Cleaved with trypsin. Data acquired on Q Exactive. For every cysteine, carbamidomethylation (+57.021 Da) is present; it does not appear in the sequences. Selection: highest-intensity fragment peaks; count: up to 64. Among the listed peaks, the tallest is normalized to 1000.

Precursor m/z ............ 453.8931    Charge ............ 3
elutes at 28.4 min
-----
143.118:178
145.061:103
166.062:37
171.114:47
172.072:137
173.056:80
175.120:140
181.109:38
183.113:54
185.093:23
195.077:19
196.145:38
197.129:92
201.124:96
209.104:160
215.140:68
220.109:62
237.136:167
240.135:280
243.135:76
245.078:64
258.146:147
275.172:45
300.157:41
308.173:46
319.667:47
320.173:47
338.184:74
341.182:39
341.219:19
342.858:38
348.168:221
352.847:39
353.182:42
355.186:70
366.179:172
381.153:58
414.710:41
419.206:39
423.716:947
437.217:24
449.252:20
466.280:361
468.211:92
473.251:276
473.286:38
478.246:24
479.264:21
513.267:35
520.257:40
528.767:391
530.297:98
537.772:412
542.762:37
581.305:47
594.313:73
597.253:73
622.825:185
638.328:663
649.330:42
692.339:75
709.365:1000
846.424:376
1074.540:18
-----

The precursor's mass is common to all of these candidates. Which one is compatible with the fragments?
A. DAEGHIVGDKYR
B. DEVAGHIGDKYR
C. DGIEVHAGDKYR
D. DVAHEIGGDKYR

C
Matches (b and y ions) = 7 for A, 9 for B, 16 for C and 9 for D.

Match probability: 99%
Identified fragments:
y6 709.365
y7^2 423.716
y5 638.328
y9^2 537.772
y9-H2O^2 528.767
y7 846.424
y3 466.280
y8^2 473.251
int EVH-H2O 348.168
y11^2 622.825
int GI-CO 143.118
int EVH 366.179
int VH 237.136
int HA 209.104
a3 258.146
y1 175.120
a2 145.061
b2 173.056
int IE 243.135
y6-NH3 692.339
y2 338.184
y10^2 594.313
y6^2 355.186
int IE-CO 215.140
int HAGD 381.153
y5^2 319.667
int GI 171.114
y4 581.305
y2-H2O 320.173
int VHA 308.173
int GIE 300.157
y7-H2O^2 414.710
int HA-CO 181.109
int EVHA 437.217
int IEVH 479.264
y3-NH3 449.252
y9 1074.540